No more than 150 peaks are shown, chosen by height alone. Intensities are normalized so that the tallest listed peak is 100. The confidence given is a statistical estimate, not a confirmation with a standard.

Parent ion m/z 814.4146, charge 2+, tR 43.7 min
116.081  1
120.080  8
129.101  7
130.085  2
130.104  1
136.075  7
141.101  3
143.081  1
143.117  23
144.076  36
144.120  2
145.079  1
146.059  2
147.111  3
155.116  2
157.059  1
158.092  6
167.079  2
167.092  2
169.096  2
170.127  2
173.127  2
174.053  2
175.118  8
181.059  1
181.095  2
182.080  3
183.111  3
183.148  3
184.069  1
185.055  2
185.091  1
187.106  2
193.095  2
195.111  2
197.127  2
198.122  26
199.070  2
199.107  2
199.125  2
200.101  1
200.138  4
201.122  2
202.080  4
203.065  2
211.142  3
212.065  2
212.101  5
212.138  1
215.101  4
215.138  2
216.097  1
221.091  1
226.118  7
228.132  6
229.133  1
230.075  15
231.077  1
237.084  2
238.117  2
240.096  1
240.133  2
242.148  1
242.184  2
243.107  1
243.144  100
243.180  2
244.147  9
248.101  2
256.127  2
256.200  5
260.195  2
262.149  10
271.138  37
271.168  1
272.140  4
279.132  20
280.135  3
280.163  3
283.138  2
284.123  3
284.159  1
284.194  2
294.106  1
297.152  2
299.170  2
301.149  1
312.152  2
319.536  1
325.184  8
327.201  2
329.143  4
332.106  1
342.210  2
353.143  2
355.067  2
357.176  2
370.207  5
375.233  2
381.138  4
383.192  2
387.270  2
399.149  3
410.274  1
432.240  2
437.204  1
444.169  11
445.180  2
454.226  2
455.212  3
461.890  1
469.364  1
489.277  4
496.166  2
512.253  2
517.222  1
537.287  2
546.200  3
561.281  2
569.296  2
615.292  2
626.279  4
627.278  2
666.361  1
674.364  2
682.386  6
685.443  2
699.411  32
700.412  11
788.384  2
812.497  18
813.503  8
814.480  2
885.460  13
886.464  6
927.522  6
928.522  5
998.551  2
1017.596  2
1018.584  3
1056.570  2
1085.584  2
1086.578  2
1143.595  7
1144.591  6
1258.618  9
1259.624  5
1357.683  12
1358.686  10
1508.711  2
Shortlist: {"(cam)-GDVDVSIPNIEGDLK": "40%", "other": "60%"}
Neutral mass: 1626.815 Da
Fragment annotation: 147.111 (y(1)), 260.195 (y(2)), 432.240 (y(4)), 561.281 (y(5)), 674.364 (y(6)), 885.460 (y(8)), 998.551 (y(9)), 230.075 (b(2)), 329.143 (b(3)), 444.169 (b(4)), 129.101 (y(1)-H2O), 130.085 (y(1)-NH3), 242.184 (y(2)-H2O), 212.065 (b(2)-H2O), 202.080 (a(2)), 301.149 (a(3)), 130.104 (y(1)-H2O 13C), 231.077 (b(2) 13C), 886.464 (y(8) 13C)

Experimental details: Enzyme used for proteolysis: trypsin. The technique used to fragment the peptides was HCD.